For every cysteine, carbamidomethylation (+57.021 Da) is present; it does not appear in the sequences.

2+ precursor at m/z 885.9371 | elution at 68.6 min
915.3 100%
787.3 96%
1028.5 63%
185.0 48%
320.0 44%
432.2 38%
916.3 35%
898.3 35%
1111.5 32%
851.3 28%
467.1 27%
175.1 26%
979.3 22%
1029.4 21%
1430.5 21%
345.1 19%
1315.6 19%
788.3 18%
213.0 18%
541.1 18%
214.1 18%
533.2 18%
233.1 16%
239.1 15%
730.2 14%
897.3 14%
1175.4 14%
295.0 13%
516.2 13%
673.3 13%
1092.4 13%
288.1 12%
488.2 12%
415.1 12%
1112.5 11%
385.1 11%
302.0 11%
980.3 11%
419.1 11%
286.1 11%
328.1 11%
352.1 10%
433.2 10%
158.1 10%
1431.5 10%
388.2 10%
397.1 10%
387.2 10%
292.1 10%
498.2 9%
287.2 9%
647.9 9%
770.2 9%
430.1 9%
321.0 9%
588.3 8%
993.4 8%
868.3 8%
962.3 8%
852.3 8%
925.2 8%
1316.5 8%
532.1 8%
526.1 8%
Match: VIDGFM(+15.99)IQGGGM(+15.99)TSGLR, almost certain
Molecular formula: C74H123N21O25S2
Calculated monoisotopic mass: 1769.8440 Da
Error: +8.8 ppm
Explained intensity: 28%
Protein: Peptidyl-prolyl cis-trans isomerase (VC_1849, Q9KQZ8)
Position in protein: 44-60
Interpreted peaks:
- y1, 175.1
- y2, 288.1
- y3, 345.1
- y4, 432.2
- y5, 533.2
- y9, 851.3
- y10, 979.3
- y11, 1092.4
- b2, 213.0
- b3, 328.1
- b4, 385.1
- b5, 532.1
- y4-NH3, 415.1
- y5-NH3, 516.2
- y10-NH3, 962.3
- a2, 185.0
- y4 iso1, 433.2
- y9 iso1, 852.3
- y10 iso1, 980.3

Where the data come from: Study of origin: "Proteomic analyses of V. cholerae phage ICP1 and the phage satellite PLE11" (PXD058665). Organisms in this study: Vibrio cholerae O1 biovar El Tor str. N16961 and Vibrio phage ICP1_2006_E. Recorded for this sample: strain: ICP1_2006_Dha_E deltaCRISPR deltacas2-3; material: purified ICP1 virions; genotype: PLE-negative host; treatment: infection with ICP1_2006_Dha_E deltaCRISPR deltacas2-3 at MOI 2.5. Protease for the digest: trypsin. Recorded with HCD fragmentation (instrument: Orbitrap Fusion Lumos). Fragments were measured at unit resolution, so match them within 0.5 m/z.